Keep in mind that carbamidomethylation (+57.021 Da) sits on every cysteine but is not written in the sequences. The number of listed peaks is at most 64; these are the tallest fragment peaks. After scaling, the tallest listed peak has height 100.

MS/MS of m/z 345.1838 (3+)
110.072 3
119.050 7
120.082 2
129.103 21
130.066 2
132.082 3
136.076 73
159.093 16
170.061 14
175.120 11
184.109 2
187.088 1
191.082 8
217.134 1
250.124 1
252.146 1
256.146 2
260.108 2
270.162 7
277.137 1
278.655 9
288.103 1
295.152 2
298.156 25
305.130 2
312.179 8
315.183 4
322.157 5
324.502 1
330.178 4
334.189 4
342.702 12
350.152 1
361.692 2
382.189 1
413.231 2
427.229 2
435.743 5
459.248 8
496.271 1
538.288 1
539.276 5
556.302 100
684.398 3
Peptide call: YWKPFHR
Estimated confidence: high
Measured neutral mass: 1032.530 Da
Identified fragments: {"110.07": "imm H", "120.08": "imm F", "136.08": "imm Y", "159.09": "imm W", "175.12": "y_1", "278.66": "y_4^2", "295.15": "y_2-17", "312.18": "y_2", "315.18": "internal-WK", "322.16": "a_2", "334.19": "y_5-17^2", "342.70": "y_5^2", "350.15": "b_2", "361.69": "b_5^2", "382.19": "internal-PFH", "427.23": "y_6-17^2", "435.74": "y_6^2", "459.25": "y_3", "538.29": "y_4-18", "539.28": "y_4-17", "556.30": "y_4", "684.40": "y_5"}

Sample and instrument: Organism(s): Homo sapiens. Peptides were generated by digestion with trypsin. Precursor fragmentation: HCD.